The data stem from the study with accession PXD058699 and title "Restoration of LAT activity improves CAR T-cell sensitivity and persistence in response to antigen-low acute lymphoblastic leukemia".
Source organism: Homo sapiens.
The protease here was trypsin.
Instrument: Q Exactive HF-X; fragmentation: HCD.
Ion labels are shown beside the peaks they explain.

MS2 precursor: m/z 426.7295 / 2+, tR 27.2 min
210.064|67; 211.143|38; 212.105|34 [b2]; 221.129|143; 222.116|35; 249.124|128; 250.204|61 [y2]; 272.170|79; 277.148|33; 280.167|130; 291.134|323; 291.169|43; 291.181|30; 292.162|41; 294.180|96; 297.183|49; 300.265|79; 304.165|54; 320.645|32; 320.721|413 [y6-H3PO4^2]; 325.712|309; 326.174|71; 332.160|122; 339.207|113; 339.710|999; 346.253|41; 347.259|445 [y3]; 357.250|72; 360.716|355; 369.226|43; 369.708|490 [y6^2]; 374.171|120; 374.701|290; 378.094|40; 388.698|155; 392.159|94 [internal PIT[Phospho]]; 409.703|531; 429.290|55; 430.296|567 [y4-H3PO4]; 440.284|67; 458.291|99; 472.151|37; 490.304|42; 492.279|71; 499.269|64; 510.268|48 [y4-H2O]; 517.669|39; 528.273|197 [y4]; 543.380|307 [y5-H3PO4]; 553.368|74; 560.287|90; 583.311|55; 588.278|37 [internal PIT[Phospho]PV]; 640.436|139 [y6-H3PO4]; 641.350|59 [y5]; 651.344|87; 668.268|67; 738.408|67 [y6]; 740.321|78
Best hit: NPIT[Phospho]PVK[Label:2H(4)] - confident
Modifications: phosphorylation on T4 and a SILAC label on K7
Calculated monoisotopic mass: 851.4456 Da
Matched intensity: 35%
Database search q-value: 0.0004
Protein's organism: Homo sapiens
Neutral mass: 851.444 Da
Residues whose order the peaks leave open: V6-K7